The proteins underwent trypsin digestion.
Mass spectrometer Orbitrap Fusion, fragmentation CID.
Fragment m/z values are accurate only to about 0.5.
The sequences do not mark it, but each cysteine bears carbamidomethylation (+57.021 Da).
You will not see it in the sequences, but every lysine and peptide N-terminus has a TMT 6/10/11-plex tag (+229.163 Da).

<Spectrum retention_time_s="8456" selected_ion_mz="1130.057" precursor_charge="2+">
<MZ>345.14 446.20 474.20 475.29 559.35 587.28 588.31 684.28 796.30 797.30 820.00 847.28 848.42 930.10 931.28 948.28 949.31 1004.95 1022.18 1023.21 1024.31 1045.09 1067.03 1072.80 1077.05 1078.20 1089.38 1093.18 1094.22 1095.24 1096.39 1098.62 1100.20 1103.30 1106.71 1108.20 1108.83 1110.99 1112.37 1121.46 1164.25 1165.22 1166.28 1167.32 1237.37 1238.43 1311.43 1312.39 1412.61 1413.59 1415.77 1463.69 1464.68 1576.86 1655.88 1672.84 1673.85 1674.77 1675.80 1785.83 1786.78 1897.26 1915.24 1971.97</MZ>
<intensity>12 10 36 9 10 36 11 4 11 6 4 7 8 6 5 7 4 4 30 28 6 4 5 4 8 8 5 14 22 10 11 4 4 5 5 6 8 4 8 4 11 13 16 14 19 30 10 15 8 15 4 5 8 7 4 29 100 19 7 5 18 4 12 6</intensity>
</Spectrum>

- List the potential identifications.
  {"DELPYTFAAPESYEELR": "99%"}

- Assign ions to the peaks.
  y6 at 796.30 | y8 at 1022.18 | y9 at 1093.18 | y10 at 1164.25 | y11 at 1311.43 | y12 at 1412.61 | y14 at 1672.84 | y15 at 1785.83 | b1 at 345.14 | b2 at 474.20 | b3 at 587.28 | b4 at 684.28 | b5 at 847.28 | b6 at 948.28 | b8 at 1166.28 | b9 at 1237.37 | b11 at 1463.69 | b15 at 1971.97 | y14-NH3 at 1655.88 | a2 at 446.20 | a3 at 559.35 | b2 iso1 at 475.29 | b3 iso1 at 588.31 | y6 iso1 at 797.30 | b6 iso1 at 949.31 | b8 iso1 at 1167.32

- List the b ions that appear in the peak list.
  b1, b2, b3, b4, b5, b6, b8, b9, b11 and b15.

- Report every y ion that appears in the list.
  y6, y8, y9, y10, y11, y12, y14 and y15.

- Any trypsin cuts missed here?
  None.

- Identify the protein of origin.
  Nucleolar protein 14 (NOP14, P78316), residues 420 to 436.